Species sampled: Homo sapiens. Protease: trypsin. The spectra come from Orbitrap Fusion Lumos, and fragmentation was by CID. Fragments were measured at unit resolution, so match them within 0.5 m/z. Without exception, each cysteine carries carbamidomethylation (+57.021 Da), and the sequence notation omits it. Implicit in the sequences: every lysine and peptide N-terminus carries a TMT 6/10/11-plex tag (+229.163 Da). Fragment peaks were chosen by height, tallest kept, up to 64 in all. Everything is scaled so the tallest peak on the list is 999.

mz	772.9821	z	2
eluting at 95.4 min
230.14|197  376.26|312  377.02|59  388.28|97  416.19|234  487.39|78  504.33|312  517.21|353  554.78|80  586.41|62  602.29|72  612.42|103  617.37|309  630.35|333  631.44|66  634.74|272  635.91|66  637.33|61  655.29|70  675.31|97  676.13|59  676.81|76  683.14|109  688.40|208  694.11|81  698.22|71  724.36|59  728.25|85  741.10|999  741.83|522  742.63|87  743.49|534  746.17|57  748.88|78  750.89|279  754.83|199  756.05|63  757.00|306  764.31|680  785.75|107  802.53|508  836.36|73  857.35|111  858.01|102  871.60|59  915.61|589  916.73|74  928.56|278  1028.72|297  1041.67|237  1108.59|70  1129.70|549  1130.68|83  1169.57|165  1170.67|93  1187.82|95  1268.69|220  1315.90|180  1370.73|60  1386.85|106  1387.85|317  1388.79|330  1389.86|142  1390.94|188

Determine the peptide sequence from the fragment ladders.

The precursor m/z of 772.9821 at charge 2+ translates to a neutral mass of 1543.950 Da.

y ladder as read from the C-terminus, with water plus a proton (19.018) as the base:
y1 376.26: +357.24 = K(+229.16)
y2 504.33: +128.07 = Q
y3 617.37: +113.04 = L/I
y4 688.40: +71.03 = A
y5 802.53: +114.13 = N
y6 915.61: +113.08 = L/I
y7 1028.72: +113.11 = L/I
y8 1129.70: +100.98 = T
MH+ minus the last y ion: 415.26 = W with the terminal +229.16

The b-ion series, read from the N-terminus, with a start of 1.007 (one proton):
b1 416.19: +415.18 = W with the terminal +229.16
b2 517.21: +101.02 = T
b3 630.35: +113.14 = L/I
b4 743.49: +113.14 = L/I
b5 857.35: +113.86 = N
b6 928.56: +71.21 = A
b7 1041.67: +113.11 = L/I
b8 1169.57: +127.90 = Q
(MH+ - H2O) less the final b ion: 357.38 = K(+229.16)

The matching sequence is WTILNALQK, which has a calculated mass of 1543.949 Da. The masses do not tell L from I, so that choice is not read from the ladders.

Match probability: 0.99
Peaks accounted for:
p-H2O++	764.31
y6+	915.61
y8+	1129.70
b4+	743.49
y5+	802.53
b2+	517.21
b3+	630.35
y1+	376.26
y2+	504.33
y3+	617.37
y7+	1028.72
b6+	928.56
b7+	1041.67
b1+	416.19
y4+	688.40
b8+	1169.57
b5+	857.35
b3-H2O+	612.42
a1+	388.28
b8+ isotope	1170.67
y8+ isotope	1130.68
y2-NH3+	487.39
y6+ isotope	916.73
a3+	602.29
b3+ isotope	631.44